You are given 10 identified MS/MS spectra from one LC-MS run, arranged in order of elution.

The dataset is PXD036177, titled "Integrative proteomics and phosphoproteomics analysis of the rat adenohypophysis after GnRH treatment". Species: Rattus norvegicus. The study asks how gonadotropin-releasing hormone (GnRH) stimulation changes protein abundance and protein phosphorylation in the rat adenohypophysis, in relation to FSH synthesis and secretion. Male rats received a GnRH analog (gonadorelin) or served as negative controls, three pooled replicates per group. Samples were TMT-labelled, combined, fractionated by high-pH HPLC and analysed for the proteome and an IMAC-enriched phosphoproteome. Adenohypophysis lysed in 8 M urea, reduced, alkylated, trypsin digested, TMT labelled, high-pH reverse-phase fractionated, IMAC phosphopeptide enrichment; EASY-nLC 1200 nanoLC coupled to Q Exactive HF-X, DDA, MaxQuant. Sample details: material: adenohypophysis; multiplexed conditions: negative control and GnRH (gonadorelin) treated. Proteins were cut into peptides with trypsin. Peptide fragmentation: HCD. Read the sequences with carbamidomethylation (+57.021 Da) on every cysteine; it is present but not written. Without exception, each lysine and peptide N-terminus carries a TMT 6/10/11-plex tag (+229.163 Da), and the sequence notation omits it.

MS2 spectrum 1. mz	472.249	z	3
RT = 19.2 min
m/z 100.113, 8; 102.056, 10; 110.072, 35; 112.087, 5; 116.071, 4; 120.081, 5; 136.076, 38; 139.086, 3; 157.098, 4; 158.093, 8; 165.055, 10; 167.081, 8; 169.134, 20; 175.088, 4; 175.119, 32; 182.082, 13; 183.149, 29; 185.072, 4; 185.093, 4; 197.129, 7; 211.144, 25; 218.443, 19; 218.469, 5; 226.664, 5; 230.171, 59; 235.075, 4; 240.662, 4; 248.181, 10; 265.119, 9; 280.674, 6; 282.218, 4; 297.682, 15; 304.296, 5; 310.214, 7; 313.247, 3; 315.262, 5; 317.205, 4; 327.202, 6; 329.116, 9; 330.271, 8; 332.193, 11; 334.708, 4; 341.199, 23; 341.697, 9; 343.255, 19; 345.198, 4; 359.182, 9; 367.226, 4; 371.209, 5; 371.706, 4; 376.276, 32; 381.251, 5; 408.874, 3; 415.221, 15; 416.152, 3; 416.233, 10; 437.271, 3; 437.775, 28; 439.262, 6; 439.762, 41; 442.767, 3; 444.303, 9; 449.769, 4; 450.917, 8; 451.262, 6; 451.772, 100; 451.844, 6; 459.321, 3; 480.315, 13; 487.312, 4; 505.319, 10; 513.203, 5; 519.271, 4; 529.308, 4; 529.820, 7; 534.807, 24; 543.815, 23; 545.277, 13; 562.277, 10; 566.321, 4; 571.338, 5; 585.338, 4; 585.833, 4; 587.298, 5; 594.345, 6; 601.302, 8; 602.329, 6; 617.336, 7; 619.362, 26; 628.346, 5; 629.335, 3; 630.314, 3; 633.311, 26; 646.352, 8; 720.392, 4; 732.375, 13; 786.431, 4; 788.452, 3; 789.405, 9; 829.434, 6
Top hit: GEEKPSM[Oxidation]Y (99%)
Labelled peaks:
* 182.082 = y1
* 329.116 = y2
* 416.152 = y3
* 513.203 = y4
* 416.233 = b2
* 545.277 = b3
* 451.772 = b4++
* 543.815 = b6++
* 617.336 = b7++
* 265.119 = y2-CH4SO
* 442.767 = b4-H2O++
* 534.807 = b6-H2O++
* 450.917 = precursor-CH4SO+++
* 102.056 = imm. E
* 136.076 = imm. Y
* 230.171 = tag ion

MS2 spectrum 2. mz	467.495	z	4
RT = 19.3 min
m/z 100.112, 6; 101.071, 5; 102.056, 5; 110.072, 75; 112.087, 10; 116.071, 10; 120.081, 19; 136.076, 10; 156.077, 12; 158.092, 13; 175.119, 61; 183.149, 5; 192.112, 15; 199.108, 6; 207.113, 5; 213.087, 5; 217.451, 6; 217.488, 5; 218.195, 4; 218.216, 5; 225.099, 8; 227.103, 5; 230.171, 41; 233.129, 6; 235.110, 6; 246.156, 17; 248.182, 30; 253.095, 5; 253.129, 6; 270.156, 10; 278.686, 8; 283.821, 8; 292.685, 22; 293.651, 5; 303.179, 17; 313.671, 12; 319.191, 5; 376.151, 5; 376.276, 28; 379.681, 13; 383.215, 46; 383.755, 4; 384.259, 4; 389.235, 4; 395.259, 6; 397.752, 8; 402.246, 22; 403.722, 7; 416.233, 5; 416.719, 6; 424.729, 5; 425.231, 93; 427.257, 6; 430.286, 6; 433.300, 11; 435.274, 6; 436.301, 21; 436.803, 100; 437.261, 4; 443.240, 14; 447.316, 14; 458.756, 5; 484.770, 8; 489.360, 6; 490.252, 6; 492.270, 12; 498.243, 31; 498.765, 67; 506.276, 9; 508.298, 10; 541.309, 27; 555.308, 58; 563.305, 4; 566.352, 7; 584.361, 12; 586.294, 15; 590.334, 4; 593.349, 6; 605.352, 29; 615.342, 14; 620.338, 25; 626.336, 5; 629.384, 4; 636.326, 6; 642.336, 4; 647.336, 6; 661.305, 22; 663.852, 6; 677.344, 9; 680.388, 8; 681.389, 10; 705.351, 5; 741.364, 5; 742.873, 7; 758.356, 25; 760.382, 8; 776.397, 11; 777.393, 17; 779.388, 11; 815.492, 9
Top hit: NRHPDFLPYDHAR (99%)
From protein: Receptor-type tyrosine-protein phosphatase-like N (Ptprn, Q63259)
Taxon: Rattus norvegicus
Labelled peaks:
* 175.119 = y1
* 246.156 = y2
* 383.215 = y3
* 192.112 = y3++
* 498.243 = y4
* 661.305 = y5
* 758.356 = y6
* 379.681 = y6++
* 319.191 = b3++
* 425.231 = b5++
* 283.821 = b5+++
* 498.765 = b6++
* 555.308 = b7++
* 742.873 = b10++
* 158.092 = y1-NH3
* 416.719 = b5-NH3++
* 490.252 = b6-NH3++
* 213.087 = internal PD
* 225.099 = internal DH-CO
* 253.095 = internal DH
* 376.151 = internal PYD
* 110.072 = imm. H
* 112.087 = imm. R-NH3
* 120.081 = imm. F
* 136.076 = imm. Y
* 230.171 = tag ion

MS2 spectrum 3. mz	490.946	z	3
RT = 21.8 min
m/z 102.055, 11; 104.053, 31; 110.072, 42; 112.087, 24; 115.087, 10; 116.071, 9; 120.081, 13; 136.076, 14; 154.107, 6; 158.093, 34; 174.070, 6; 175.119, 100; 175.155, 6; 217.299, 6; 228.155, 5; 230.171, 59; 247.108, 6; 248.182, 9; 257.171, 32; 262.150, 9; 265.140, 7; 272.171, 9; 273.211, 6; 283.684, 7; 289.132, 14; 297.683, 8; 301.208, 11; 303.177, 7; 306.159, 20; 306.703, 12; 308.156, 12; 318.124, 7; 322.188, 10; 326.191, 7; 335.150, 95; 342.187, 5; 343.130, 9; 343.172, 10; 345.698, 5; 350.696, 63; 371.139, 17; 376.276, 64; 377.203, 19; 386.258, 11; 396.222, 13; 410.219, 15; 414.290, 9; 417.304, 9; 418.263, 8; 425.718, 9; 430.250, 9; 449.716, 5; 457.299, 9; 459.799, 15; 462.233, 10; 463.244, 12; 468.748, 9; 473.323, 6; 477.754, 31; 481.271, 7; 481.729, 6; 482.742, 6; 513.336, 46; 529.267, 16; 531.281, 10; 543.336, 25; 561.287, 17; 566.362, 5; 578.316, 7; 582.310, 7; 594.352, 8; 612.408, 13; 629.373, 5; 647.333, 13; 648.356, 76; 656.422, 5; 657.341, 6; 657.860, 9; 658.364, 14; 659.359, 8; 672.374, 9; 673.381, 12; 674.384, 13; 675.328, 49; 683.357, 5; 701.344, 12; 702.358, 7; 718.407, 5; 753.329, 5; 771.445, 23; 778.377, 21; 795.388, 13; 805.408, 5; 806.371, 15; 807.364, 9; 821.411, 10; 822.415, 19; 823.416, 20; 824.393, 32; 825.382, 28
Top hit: AIELDTGNRPR (99%)
Labelled peaks:
* 175.119 = y1
* 272.171 = y2
* 350.696 = y6++
* 529.267 = y9++
* 301.208 = b1
* 414.290 = b2
* 543.336 = b3
* 656.422 = b4
* 771.445 = b5
* 158.093 = y1-NH3
* 582.310 = y5-NH3
* 683.357 = y6-NH3
* 342.187 = y6-NH3++
* 273.211 = a1
* 102.055 = imm. E
* 112.087 = imm. R-NH3
* 230.171 = tag ion

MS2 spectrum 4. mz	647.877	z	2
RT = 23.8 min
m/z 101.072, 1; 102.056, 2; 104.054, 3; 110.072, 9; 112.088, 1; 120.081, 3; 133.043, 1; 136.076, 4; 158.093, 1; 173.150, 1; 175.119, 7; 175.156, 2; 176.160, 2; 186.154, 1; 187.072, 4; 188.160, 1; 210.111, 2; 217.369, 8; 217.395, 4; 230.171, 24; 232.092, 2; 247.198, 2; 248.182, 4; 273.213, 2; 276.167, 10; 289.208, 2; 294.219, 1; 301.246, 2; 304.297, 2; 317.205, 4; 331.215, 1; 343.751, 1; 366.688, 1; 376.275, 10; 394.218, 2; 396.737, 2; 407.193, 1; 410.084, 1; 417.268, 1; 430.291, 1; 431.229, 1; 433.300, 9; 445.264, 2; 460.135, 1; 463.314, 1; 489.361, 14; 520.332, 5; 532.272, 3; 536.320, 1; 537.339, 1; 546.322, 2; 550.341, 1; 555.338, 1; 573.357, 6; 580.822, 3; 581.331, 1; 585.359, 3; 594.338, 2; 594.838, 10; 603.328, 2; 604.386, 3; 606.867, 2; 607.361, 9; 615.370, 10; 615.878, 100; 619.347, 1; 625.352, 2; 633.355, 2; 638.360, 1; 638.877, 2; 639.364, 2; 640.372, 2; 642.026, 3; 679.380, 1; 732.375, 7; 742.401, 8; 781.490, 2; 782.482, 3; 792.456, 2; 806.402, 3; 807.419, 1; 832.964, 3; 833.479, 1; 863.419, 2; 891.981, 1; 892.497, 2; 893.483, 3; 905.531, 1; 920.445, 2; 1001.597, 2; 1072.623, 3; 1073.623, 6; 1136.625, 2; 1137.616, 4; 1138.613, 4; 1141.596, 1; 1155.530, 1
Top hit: SQM[Oxidation]VDLK (90%)
From protein: F-box only protein 6 (Fbxo6, Q923V4)
Taxon: Rattus norvegicus
Labelled peaks:
* 376.275 = y1
* 489.361 = y2
* 604.386 = y3
* 317.205 = b1
* 445.264 = b2
* 806.402 = b5
* 833.479 = y5-NH3
* 742.401 = b5-CH4SO
* 289.208 = a1
* 417.268 = a2
* 615.878 = precursor-CH4SO++
* 638.877 = precursor-H2O++
* 639.364 = precursor-NH3++
* 101.072 = imm. Q
* 104.054 = imm. M
* 230.171 = tag ion

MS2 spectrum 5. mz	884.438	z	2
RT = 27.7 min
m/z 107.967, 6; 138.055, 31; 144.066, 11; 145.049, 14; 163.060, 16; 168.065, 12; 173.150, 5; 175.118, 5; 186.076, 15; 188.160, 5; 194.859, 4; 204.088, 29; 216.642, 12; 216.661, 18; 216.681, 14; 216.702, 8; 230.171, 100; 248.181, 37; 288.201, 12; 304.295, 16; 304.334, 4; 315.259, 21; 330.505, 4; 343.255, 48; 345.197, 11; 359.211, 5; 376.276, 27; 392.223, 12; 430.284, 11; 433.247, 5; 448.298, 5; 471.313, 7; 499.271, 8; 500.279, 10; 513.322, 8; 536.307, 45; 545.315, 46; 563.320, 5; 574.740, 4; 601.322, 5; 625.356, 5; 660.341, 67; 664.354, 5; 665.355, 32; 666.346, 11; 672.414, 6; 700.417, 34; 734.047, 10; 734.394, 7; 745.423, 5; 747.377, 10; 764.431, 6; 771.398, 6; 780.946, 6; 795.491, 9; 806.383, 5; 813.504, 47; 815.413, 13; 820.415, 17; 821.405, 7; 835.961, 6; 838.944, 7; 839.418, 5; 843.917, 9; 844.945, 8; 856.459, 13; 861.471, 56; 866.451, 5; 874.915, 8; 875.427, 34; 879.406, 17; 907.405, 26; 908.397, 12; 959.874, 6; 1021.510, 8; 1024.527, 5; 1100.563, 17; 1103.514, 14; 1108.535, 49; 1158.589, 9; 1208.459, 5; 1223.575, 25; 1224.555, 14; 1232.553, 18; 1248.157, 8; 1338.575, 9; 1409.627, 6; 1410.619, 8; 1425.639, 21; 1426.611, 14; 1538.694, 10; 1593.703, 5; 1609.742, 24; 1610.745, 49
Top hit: LSDDSCPVECK (99%)
Labelled peaks:
* 376.276 = y1
* 536.307 = y2
* 665.355 = y3
* 764.431 = y4
* 861.471 = y5
* 1021.510 = y6
* 1108.535 = y7
* 1223.575 = y8
* 1338.575 = y9
* 1425.639 = y10
* 343.255 = b1
* 430.284 = b2
* 545.315 = b3
* 660.341 = b4
* 747.377 = b5
* 907.405 = b6
* 1103.514 = b8
* 1232.553 = b9
* 315.259 = a1
* 879.406 = a6
* 875.427 = precursor-H2O++
* 230.171 = tag ion

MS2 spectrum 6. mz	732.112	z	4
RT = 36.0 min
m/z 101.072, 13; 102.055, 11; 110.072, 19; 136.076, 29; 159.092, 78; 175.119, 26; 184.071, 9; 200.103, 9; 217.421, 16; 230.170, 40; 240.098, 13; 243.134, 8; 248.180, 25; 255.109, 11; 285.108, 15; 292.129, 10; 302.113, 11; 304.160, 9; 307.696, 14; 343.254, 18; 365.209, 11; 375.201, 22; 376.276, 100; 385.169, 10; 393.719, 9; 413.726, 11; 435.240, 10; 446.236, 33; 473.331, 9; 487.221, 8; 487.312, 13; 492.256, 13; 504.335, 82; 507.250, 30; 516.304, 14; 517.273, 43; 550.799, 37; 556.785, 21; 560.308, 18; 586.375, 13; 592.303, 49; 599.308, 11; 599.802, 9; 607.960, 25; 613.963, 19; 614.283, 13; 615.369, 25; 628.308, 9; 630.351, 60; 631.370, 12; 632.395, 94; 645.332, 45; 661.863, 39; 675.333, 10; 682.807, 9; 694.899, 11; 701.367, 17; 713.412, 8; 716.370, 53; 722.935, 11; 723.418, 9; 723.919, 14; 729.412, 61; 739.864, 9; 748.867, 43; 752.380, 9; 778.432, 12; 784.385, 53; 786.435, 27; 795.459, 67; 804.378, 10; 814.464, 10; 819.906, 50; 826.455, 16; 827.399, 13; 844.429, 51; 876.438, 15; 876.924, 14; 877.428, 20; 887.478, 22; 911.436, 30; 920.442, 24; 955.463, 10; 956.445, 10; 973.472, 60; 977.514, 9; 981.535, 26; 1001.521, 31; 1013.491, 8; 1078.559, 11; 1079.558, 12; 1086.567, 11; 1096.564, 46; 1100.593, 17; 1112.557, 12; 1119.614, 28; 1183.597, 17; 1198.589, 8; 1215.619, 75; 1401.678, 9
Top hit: M[Oxidation]AEIGEHVAPSEAANSLEQAQAAAER (99%)
From protein: Multifunctional protein CAD (Cad, A0A8I5ZMM2)
Taxon: Rattus norvegicus
Labelled peaks:
* 175.119 = y1
* 304.160 = y2
* 375.201 = y3
* 446.236 = y4
* 517.273 = y5
* 645.332 = y6
* 716.370 = y7
* 844.429 = y8
* 973.472 = y9
* 876.438 = b6
* 1013.491 = b7
* 507.250 = b7++
* 1112.557 = b8
* 556.785 = b8++
* 1183.597 = b9
* 592.303 = b9++
* 748.867 = b12++
* 784.385 = b13++
* 819.906 = b14++
* 876.924 = b15++
* 920.442 = b16++
* 628.308 = y6-NH3
* 827.399 = y8-NH3
* 955.463 = y9-H2O
* 956.445 = y9-NH3
* 739.864 = b12-H2O++
* 911.436 = b16-H2O++
* 385.169 = internal APSE
* 101.072 = imm. Q
* 102.055 = imm. E
* 110.072 = imm. H
* 230.170 = tag ion
* 877.428 = b15++ M+1
Looks chimeric with: ASQNVGTNVDWYQQK/3 at m/z 732.72, with y1 376.276, y2 504.335, y3 632.395, b5 729.412, b6 786.435, y4 795.459, b7 887.478, y5 981.535, b8 1001.521, y6 1096.564, b9 1100.593, b10 1215.619

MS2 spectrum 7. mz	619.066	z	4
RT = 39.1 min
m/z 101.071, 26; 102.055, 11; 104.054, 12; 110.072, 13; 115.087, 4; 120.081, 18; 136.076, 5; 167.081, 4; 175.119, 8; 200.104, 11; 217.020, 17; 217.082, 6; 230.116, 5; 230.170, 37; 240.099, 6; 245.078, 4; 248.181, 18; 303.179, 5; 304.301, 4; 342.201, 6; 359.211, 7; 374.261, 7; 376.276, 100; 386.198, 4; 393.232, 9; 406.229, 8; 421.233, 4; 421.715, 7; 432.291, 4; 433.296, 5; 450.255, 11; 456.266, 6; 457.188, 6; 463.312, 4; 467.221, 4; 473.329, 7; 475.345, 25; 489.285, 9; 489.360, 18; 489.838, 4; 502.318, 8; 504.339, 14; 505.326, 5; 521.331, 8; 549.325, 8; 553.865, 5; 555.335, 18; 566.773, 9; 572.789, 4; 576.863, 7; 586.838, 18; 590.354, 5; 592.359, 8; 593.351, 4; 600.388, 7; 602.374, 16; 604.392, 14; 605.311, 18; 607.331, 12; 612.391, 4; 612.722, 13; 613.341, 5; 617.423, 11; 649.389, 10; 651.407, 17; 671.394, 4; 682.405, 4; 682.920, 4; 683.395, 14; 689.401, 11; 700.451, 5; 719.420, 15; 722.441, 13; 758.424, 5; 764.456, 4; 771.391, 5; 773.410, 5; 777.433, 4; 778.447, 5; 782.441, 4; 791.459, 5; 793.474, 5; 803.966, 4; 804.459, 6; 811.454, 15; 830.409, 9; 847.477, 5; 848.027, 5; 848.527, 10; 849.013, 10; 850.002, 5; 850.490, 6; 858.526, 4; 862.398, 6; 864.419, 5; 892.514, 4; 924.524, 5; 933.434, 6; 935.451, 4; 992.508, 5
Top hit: SATLSSTDSTVSEMQDEVK (99%)
From protein: A-kinase anchor protein 12 (Akap12, Q5QD51)
Taxon: Rattus norvegicus
Labelled peaks:
* 376.276 = y1
* 475.345 = y2
* 604.392 = y3
* 719.420 = y4
* 847.477 = y5
* 489.285 = b3
* 602.374 = b4
* 689.401 = b5
* 992.508 = b8
* 671.394 = b5-H2O
* 758.424 = b6-H2O
* 101.071 = imm. Q
* 102.055 = imm. E
* 104.054 = imm. M
* 230.170 = tag ion
Looks chimeric with: EPVQQLTQAQVEQM[Oxidation]QLK/4 at m/z 618.84, with b2 456.266, y2 489.360, b3 555.335, y3 617.423, b4 683.395, y4 764.456, b5 811.454, y5 892.514

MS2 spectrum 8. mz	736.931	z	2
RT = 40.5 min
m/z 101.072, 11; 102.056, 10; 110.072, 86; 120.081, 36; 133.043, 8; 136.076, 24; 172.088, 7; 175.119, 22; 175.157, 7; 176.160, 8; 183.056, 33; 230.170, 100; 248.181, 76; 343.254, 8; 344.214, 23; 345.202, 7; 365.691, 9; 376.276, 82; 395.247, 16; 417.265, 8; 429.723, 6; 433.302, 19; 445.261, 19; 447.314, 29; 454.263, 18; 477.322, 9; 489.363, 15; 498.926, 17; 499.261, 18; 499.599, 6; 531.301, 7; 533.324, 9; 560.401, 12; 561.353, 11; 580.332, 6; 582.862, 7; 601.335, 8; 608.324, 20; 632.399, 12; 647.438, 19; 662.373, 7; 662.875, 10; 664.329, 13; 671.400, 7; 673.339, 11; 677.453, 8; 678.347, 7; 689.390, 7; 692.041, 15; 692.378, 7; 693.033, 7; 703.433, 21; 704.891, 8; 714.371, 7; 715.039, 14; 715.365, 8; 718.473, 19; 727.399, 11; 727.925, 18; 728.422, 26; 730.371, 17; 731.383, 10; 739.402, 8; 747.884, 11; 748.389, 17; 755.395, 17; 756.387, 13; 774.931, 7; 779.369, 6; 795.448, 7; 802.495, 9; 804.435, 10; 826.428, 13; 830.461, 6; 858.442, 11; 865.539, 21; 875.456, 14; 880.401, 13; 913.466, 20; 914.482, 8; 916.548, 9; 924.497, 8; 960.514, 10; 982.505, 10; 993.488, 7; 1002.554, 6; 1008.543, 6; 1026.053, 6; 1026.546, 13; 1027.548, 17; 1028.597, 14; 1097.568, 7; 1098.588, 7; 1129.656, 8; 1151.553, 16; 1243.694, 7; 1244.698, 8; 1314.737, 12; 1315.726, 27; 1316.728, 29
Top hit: NTYFASIAK (99%)
From protein: Medium-chain specific acyl-CoA dehydrogenase, mitochondrial (Acadm, P08503)
Taxon: Rattus norvegicus
Labelled peaks:
* 376.276 = y1
* 447.314 = y2
* 560.401 = y3
* 647.438 = y4
* 718.473 = y5
* 865.539 = y6
* 1028.597 = y7
* 1129.656 = y8
* 344.214 = b1
* 445.261 = b2
* 608.324 = b3
* 755.395 = b4
* 826.428 = b5
* 913.466 = b6
* 1026.546 = b7
* 1097.568 = b8
* 1008.543 = b7-H2O
* 417.265 = a2
* 580.332 = a3
* 727.399 = a4
* 727.925 = precursor-H2O++
* 728.422 = precursor-NH3++
* 120.081 = imm. F
* 136.076 = imm. Y
* 230.170 = tag ion

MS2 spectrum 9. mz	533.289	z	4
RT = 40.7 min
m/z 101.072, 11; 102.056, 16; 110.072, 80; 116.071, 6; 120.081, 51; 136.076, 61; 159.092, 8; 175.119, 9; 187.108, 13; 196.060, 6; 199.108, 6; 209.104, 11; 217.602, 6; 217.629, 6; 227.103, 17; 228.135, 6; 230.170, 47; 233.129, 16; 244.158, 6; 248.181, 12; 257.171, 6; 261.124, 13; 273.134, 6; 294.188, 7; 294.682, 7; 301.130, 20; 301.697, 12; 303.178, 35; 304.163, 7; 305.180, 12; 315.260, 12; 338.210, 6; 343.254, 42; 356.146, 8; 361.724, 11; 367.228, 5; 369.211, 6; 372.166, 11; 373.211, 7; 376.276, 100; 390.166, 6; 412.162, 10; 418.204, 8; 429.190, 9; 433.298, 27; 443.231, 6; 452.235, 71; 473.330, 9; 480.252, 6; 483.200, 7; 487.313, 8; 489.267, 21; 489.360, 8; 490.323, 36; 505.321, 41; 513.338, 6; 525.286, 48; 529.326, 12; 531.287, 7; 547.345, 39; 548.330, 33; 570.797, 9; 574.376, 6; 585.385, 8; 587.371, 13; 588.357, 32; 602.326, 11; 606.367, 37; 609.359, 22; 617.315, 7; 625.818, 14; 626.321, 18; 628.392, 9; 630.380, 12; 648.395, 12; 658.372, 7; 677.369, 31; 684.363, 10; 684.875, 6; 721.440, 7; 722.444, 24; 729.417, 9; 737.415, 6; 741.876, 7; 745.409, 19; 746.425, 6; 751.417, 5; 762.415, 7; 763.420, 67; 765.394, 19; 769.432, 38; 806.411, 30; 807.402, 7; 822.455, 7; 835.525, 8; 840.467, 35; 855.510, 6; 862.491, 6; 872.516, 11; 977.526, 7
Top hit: IFGTDVQYHAYTEK (99%)
Labelled peaks:
* 376.276 = y1
* 505.321 = y2
* 606.367 = y3
* 769.432 = y4
* 840.467 = y5
* 977.526 = y6
* 489.267 = y6++
* 570.797 = y7++
* 684.363 = y9++
* 741.876 = y10++
* 343.254 = b1
* 490.323 = b2
* 547.345 = b3
* 648.395 = b4
* 763.420 = b5
* 862.491 = b6
* 487.313 = y2-H2O
* 244.158 = y2-H2O++
* 588.357 = y3-H2O
* 294.682 = y3-H2O++
* 751.417 = y4-H2O
* 822.455 = y5-H2O
* 625.818 = y8-H2O++
* 626.321 = y8-NH3++
* 630.380 = b4-H2O
* 745.409 = b5-H2O
* 315.260 = a1
* 209.104 = internal HA
* 228.135 = internal VQ
* 273.134 = internal YH-CO
* 301.130 = internal YH
* 372.166 = internal YHA
* 429.190 = internal QYH
* 101.072 = imm. Q
* 102.056 = imm. E
* 110.072 = imm. H
* 120.081 = imm. F
* 136.076 = imm. Y
* 230.170 = tag ion

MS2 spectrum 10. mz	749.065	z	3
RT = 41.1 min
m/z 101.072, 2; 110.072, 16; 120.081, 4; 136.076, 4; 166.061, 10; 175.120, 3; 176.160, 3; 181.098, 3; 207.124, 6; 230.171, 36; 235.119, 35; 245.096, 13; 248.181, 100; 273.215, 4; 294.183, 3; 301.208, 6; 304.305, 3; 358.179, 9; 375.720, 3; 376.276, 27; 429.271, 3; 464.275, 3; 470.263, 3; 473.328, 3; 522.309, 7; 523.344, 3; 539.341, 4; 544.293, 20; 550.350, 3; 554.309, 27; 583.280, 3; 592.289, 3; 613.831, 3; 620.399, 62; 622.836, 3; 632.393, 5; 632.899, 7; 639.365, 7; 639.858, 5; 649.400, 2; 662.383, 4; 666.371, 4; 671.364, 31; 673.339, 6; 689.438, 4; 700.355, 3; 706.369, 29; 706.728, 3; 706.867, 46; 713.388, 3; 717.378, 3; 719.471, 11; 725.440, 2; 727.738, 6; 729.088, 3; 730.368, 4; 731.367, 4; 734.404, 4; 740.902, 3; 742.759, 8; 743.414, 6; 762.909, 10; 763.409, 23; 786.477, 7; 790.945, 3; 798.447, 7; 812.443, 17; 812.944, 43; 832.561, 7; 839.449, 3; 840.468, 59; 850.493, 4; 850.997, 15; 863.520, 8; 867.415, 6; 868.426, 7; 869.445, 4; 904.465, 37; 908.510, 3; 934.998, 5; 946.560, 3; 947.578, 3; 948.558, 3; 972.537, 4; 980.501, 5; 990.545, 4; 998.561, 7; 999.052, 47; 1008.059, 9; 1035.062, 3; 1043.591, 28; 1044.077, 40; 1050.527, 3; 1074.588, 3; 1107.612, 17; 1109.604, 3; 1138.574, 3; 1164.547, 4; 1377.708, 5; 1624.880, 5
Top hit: M[Oxidation]LEGLDPHPM[Oxidation]LPNYK (99%)
From protein: DNA topoisomerase 2 (Top2b, A0A8I5Y7L4)
Taxon: Rattus norvegicus
Labelled peaks:
* 376.276 = y1
* 539.341 = y2
* 375.720 = y4++
* 863.520 = y5
* 1107.612 = y7
* 554.309 = y7++
* 622.836 = y8++
* 671.364 = y9++
* 934.998 = y14++
* 904.465 = b6
* 1138.574 = b8
* 522.309 = y2-NH3
* 946.560 = y6-CH4SO
* 639.365 = y9-CH4SO++
* 869.445 = y13-H2O++
* 725.440 = b5-CH4SO
* 840.468 = b6-CH4SO
* 110.072 = imm. H
* 136.076 = imm. Y
* 230.171 = tag ion